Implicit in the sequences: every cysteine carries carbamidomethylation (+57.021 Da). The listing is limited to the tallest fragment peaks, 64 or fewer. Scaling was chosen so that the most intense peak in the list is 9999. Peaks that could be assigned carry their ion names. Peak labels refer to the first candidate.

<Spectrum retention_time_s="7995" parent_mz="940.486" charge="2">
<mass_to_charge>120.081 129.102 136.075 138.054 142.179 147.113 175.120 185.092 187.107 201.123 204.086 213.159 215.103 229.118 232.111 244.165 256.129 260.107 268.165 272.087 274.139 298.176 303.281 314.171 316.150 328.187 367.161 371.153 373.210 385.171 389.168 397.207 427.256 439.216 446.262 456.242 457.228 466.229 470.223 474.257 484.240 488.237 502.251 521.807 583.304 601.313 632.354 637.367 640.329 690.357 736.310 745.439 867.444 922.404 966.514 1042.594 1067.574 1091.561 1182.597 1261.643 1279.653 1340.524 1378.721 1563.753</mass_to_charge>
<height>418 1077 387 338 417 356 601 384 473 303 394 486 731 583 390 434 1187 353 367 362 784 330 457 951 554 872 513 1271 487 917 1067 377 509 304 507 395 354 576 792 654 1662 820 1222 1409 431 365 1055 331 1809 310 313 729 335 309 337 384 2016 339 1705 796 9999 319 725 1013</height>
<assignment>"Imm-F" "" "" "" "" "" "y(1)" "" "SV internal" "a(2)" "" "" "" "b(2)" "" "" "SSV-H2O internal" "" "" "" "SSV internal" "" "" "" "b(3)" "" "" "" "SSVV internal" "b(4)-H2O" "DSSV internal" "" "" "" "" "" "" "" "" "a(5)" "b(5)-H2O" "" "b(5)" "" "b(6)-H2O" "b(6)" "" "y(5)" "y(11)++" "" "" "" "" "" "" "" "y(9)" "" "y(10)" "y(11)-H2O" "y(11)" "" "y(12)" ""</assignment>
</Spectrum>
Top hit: LDSSVVPN(+0.98)TVTEFTITR, probability 99%
Modified residues: deamidation on N8
Formula: C82H134N20O30
Theoretical neutral mass: 1878.9575 Da
Matched intensity: 57%
Bonds covered: 8 of 16
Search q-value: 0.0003
Observed mass: 1878.957 Da
Residues whose order the peaks leave open: L1-D2, S4-V5, T9-E12, F13-T16

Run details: Sample origin: Homo sapiens. Conditions of this sample: material: brain tissue; clinical group: idiopathic Parkinson's disease. Proteins were proteolysed with trypsin. Acquisition details: instrument Q Exactive HF, fragmentation HCD.